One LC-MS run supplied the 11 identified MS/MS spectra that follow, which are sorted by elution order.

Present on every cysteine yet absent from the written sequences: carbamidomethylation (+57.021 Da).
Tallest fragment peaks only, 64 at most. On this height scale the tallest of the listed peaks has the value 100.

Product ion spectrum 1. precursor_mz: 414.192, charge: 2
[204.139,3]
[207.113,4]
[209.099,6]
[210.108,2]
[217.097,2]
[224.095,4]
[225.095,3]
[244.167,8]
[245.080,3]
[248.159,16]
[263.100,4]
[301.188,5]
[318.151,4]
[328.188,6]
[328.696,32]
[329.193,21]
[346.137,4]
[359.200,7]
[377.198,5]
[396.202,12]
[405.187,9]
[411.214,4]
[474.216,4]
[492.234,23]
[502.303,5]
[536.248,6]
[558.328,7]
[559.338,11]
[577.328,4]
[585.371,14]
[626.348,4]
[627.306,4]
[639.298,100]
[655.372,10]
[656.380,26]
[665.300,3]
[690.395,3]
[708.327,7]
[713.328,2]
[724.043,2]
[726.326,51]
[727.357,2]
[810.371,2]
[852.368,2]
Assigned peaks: 248.159 y(2), 263.100 internal FD, 377.198 y(3), 405.187 prec-H2O²⁺, 474.216 y(4)-H2O, 492.234 y(4), 639.298 y(5), 708.327 y(6)-H2O, 726.326 y(6)
Best hit: TSFDETK (prob. 99%)

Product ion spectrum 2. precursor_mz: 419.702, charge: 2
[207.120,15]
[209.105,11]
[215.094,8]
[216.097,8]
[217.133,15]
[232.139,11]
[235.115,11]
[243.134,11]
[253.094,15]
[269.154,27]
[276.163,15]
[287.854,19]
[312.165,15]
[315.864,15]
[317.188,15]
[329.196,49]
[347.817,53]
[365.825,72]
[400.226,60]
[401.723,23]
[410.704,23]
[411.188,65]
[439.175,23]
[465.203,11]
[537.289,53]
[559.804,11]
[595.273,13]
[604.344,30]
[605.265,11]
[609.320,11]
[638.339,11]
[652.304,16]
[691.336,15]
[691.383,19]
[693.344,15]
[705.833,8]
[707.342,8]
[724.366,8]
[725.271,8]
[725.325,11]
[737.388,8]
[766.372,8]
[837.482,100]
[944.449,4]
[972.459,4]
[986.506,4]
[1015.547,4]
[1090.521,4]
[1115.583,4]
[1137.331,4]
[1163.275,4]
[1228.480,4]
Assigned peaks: 232.139 y(2), 312.165 y(3)-NH3, 329.196 y(3), 400.226 y(4), 410.704 prec-H2O²⁺, 411.188 prec-NH3²⁺, 439.175 b(3), 537.289 y(5), 652.304 y(6)
Best hit: WDHAPGR (prob. 98%)

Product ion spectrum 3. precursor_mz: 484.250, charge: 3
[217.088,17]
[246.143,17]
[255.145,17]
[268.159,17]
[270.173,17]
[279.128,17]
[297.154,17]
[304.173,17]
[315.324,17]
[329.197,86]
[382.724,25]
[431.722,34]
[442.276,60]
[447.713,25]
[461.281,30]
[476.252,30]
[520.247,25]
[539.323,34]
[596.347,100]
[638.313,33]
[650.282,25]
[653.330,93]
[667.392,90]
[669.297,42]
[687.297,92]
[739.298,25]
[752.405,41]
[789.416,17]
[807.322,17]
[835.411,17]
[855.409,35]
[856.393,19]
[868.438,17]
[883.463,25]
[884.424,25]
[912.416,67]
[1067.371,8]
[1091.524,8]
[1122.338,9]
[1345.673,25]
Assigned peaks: 255.145 y(2)-NH3, 270.173 y(5)²⁺, 329.197 y(3), 382.724 y(8)²⁺, 442.276 y(4), 447.713 b(10)-H2O²⁺, 539.323 y(5), 596.347 y(6), 667.392 y(7), 669.297 b(7)-H2O, 687.297 b(7), 855.409 b(9), 884.424 a(10), 912.416 b(10)
Best hit: GERGETGPAGPIGPR (prob. 90%)

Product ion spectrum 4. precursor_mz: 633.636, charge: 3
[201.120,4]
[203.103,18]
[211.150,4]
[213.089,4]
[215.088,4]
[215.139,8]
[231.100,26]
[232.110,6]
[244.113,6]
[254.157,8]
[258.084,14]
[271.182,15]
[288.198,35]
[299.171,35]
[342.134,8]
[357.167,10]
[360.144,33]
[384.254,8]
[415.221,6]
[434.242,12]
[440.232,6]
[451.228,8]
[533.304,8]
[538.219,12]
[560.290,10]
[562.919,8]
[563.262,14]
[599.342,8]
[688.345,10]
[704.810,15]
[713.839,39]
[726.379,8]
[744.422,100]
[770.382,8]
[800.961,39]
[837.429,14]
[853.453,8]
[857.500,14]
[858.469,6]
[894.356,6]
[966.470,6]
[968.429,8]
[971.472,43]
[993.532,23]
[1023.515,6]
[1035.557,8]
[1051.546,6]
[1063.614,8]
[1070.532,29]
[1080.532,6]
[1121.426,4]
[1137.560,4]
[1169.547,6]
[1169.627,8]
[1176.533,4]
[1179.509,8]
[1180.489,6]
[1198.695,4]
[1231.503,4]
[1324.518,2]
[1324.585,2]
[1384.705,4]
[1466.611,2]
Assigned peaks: 203.103 a(2), 213.089 b(2)-H2O, 231.100 b(2), 342.134 b(3)-H2O, 360.144 b(3), 434.242 y(3), 533.304 y(4), 713.839 y(12)²⁺, 770.382 y(13)²⁺, 971.472 y(8), 1070.532 y(9)
Best hit: TEEIPCVVGDEHVWTK (prob. 90%)

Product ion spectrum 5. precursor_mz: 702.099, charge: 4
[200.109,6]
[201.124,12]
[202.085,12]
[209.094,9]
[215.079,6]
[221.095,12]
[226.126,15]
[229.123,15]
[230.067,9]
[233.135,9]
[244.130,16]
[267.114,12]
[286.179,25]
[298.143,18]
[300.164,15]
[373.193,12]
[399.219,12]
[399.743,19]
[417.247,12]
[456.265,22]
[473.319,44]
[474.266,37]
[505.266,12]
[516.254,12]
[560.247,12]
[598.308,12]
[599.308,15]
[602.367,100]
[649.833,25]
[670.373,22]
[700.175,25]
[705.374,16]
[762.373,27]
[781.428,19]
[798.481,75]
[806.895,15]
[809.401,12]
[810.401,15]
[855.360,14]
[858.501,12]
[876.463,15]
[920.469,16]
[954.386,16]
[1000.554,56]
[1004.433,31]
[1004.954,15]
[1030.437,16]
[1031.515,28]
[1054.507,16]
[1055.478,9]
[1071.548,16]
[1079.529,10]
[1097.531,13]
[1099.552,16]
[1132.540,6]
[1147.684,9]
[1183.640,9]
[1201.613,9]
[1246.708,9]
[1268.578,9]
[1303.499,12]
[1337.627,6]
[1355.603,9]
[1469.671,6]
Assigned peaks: 244.130 b(2), 373.193 b(3)-H2O, 399.743 y(7)²⁺, 473.319 y(4), 602.367 y(5), 762.373 b(7), 798.481 y(7), 876.463 y(16)²⁺, 1000.554 y(9), 1004.433 b(18)²⁺, 1268.578 b(11), 1337.627 b(12)-H2O, 1355.603 b(12)
Best hit: DKFNSLGYEVDSIHEASDPVEAVRK (prob. 90%)

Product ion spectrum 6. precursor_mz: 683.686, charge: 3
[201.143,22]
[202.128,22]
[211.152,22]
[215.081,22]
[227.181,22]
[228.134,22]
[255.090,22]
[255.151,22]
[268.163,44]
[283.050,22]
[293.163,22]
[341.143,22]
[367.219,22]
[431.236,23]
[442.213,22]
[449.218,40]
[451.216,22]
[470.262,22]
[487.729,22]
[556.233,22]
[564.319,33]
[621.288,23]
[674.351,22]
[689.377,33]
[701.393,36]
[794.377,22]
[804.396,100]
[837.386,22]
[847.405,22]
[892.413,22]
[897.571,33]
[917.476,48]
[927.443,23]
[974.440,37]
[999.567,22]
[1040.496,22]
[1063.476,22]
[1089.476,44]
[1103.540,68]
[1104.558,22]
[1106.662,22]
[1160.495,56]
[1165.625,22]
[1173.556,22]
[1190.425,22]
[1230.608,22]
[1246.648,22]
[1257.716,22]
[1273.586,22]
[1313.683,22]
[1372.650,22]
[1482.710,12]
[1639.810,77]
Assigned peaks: 268.163 internal IPG, 487.729 y(8)²⁺, 564.319 b(6), 837.386 y(7), 974.440 y(8), 1089.476 y(9), 1160.495 y(10), 1273.586 y(11), 1372.650 y(12), 1639.810 y(15)
Best hit: AQPIPGIVLADHESAFNNR (prob. 90%)

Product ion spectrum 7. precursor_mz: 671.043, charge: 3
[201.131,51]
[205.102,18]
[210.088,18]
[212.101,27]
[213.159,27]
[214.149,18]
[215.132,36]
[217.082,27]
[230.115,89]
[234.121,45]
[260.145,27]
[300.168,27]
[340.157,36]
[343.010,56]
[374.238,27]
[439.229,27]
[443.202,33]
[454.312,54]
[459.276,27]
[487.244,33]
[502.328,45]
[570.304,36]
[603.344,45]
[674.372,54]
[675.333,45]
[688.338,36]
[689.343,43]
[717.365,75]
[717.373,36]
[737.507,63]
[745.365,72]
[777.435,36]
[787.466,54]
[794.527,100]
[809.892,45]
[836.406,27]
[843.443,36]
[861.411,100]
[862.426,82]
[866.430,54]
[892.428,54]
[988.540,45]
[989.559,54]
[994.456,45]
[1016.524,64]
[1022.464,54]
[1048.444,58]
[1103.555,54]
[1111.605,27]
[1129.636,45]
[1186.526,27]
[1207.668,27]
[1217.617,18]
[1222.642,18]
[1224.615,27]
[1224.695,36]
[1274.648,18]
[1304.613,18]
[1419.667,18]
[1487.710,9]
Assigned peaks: 454.312 b(4), 487.244 y(4)-NH3, 603.344 y(5), 674.372 y(6), 737.507 b(7), 787.466 y(7), 794.527 b(8), 1016.524 y(10), 1103.555 y(11), 1217.617 y(12), 1274.648 y(13)
Best hit: RVVVIGIGNSGGDIAVELSR (prob. 90%)

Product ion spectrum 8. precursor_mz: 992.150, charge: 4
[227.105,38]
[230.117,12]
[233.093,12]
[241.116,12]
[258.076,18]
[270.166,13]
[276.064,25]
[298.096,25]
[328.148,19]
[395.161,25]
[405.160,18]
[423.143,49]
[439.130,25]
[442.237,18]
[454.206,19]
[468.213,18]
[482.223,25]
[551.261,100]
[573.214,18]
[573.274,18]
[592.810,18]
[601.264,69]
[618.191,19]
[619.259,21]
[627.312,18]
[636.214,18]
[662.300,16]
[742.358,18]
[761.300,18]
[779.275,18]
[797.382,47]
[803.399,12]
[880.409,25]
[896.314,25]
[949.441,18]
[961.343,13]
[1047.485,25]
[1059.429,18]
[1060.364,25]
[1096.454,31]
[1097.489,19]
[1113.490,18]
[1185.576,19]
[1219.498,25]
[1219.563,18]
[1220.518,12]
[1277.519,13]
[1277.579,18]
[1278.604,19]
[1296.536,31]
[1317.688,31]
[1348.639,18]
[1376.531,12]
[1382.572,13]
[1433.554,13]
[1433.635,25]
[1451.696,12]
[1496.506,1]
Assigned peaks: 328.148 b(3), 454.206 y(3), 551.261 y(4), 601.264 b(5), 797.382 b(7), 1096.454 y(17)²⁺, 1219.498 b(10), 1296.536 y(10), 1382.572 b(11), 1433.635 y(11)
Best hit: TPEICPVFCDYYNDPGECEWHYSPCHTPCFK (prob. 90%)

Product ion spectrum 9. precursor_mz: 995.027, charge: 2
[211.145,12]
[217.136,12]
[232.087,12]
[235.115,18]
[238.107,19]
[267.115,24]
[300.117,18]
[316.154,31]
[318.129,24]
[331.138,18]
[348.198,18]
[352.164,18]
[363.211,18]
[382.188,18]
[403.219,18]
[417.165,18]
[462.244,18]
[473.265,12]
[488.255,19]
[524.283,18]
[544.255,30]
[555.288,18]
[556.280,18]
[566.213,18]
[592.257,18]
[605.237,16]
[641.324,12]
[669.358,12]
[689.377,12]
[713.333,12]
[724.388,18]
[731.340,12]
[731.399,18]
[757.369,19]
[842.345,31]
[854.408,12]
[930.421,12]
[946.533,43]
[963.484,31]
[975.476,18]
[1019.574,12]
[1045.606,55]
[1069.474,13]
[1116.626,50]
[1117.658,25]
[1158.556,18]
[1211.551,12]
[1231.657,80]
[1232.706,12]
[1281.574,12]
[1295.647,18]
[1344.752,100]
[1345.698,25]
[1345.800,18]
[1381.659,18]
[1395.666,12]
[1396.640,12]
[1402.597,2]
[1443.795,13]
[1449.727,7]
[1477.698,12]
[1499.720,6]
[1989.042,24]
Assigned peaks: 300.117 b(3)-H2O, 318.129 b(3), 946.533 y(9), 1045.606 y(10), 1116.626 y(11), 1231.657 y(12), 1344.752 y(13), 1443.795 y(14), 1989.042 prec
Best hit: TESIDVLDAVGSNIIVSTR (prob. 90%)

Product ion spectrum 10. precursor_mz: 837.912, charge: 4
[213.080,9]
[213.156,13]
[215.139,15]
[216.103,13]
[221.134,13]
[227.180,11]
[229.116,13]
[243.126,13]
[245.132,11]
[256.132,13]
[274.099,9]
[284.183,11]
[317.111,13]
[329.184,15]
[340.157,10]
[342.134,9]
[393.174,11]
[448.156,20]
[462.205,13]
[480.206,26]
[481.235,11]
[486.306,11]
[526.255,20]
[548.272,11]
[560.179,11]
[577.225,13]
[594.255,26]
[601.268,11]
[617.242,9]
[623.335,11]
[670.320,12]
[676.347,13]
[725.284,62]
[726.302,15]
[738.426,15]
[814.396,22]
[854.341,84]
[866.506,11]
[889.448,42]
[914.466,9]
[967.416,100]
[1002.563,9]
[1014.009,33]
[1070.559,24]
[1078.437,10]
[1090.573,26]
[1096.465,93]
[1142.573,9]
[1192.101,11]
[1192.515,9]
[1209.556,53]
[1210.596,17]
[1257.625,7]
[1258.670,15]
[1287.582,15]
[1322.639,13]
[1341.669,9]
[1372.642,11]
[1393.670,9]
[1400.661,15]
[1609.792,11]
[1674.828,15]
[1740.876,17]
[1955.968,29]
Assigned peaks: 213.156 b(2), 317.111 internal NSD, 329.184 internal ISQ, 393.174 y(3), 462.205 y(4)-H2O, 480.206 y(4), 577.225 y(5)-NH3, 594.255 y(5), 676.347 b(19)³⁺, 725.284 y(6), 738.426 b(7), 814.396 b(15)²⁺, 854.341 y(7), 866.506 b(8), 914.466 b(17)²⁺, 967.416 y(8), 1014.009 b(19)²⁺, 1070.559 b(20)²⁺, 1078.437 y(9)-H2O, 1096.465 y(9), 1192.515 y(10)-NH3, 1209.556 y(10), 1322.639 y(11), 1393.670 y(12), 1609.792 b(15)-H2O, 1674.828 prec²⁺, 1740.876 b(16), 1955.968 b(18)
Best hit: IVKPNGEKPDEFESGISQALLELEMNSDMK (prob. 99%)

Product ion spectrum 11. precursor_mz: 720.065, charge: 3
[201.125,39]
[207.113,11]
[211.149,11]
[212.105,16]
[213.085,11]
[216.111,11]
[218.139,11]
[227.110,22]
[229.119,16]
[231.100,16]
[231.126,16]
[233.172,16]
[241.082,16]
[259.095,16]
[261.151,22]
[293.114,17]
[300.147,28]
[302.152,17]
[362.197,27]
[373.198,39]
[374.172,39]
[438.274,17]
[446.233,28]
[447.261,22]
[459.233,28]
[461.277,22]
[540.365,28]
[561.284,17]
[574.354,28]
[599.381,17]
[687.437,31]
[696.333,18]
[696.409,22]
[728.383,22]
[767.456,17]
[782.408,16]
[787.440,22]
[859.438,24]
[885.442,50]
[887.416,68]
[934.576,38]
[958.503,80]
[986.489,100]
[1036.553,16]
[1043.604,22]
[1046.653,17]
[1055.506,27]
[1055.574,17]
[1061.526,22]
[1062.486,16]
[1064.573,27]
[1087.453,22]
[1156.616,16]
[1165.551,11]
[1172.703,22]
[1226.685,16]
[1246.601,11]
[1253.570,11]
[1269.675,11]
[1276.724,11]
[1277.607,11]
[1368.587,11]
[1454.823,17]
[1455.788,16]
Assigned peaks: 261.151 y(3), 362.197 y(4), 459.233 b(5), 461.277 y(5), 574.354 y(6), 687.437 y(7), 887.416 b(9), 986.489 b(10), 1172.703 y(11)
Best hit: SAGSRIEEGVPQFLILVTGGK (prob. 90%)

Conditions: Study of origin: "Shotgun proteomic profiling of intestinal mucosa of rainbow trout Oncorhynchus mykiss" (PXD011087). The specimen is from Oncorhynchus mykiss. The sample: material: posterior intestinal mucosa; treatment: Yersinia ruckeri biotype 1 (CSF007-82) bath exposure; time: 3 days post exposure; extract: FASP tryptic digest. Proteins were digested with trypsin. The instrument in this experiment was TripleTOF 5600.